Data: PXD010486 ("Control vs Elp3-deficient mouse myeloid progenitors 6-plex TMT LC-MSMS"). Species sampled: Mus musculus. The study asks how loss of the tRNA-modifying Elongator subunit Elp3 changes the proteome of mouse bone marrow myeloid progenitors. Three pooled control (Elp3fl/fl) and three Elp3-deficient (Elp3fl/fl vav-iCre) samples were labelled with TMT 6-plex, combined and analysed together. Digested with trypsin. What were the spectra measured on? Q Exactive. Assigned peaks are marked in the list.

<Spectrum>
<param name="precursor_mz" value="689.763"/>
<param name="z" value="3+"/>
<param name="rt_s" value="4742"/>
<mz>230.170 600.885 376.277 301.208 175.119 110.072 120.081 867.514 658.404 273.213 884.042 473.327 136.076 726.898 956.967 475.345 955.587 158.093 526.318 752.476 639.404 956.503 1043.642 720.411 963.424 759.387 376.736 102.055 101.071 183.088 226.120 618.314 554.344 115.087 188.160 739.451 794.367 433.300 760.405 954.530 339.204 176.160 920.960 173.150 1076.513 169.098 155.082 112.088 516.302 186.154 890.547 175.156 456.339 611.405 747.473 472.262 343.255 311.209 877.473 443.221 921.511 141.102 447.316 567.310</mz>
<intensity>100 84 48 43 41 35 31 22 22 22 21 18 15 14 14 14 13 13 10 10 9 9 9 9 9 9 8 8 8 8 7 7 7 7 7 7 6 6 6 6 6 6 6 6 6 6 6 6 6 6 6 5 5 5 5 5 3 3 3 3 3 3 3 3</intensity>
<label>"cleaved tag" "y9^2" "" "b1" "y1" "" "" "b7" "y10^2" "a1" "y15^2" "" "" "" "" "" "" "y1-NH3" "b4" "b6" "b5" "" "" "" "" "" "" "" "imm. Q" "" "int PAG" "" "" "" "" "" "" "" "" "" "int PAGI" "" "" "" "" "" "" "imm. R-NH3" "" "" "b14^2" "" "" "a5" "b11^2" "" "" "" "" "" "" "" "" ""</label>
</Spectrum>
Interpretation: (tmt)-APAGILN(deam)GK(tmt)LVSAQIR (99%)
Modified residues: a TMT 6/10/11-plex tag on the N-terminus, deamidation on N7 and a TMT 6/10/11-plex tag on K9; Theoretical neutral mass: 2066.2618 Da; Bonds covered: 8 of 15; Protein match: C-1-tetrahydrofolate synthase, cytoplasmic (Mthfd1, Q922D8); Location: 2-17; Measured neutral mass: 2066.267 Da; Order not shown by the fragments: P2-G4, G8-V11, S12-Q14